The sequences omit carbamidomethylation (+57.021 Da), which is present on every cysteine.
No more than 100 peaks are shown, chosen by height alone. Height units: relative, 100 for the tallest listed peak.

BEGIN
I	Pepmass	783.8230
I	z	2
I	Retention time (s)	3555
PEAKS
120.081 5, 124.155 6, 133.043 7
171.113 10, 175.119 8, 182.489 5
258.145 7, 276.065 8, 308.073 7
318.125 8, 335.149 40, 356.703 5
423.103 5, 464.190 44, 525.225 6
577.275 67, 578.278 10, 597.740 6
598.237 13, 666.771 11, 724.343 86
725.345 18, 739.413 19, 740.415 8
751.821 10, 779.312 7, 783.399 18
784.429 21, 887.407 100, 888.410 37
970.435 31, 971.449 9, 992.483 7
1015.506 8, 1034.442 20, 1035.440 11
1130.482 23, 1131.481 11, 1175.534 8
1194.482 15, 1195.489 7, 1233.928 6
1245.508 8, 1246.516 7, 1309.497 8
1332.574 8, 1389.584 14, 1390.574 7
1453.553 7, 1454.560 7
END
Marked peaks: y1 +R 175.12 | y2 +C 335.15 | y3 +E 464.19 | y4 +L 577.28 | y5 +F 724.34 | y6 +Y 887.41 | y7 +M[Oxidation] 1034.44 | y8 +C 1194.48 | y8++ 597.74 | y9 +D 1309.50 | y11 +GS 1453.55 | b2 +LG 171.11 | b3 +S 258.15 | y2-NH3 318.13 | y9-CH4SO 1245.51 | prec-CH4SO++ 751.82 | int(DC) 276.07 | int(CM[Oxidation]) 308.07 | int(DCM[Oxidation]) 423.10 | imm(F) 120.08 | imm(C(cam)) 133.04 | y4 13C 578.28 | y5 13C 725.35 | y6 13C 888.41 | y7 13C 1035.44 | y8 13C 1195.49 | y9-CH4SO 13C 1246.52 | y11 13C 1454.56
Putative IDs: {"LGSDCM[Oxidation]YFLECR": "99%"}
Modified residues: oxidation on M6
Chemical formula: C65H99N17O22S3
Calculated mass: 1565.6313 Da
Precursor error: +0.1 ppm
Matched intensity: 70%
Cleavages seen: 11 of 11
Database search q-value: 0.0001
Observed mass: 1565.631 Da
Order not fixed by the main ion series: none

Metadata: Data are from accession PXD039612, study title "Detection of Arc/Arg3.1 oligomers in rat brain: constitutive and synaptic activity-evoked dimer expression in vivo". Sample from Rattus norvegicus. The proteins had been digested by trypsin. Instrument: Orbitrap Exploris 480 (fragmentation by HCD).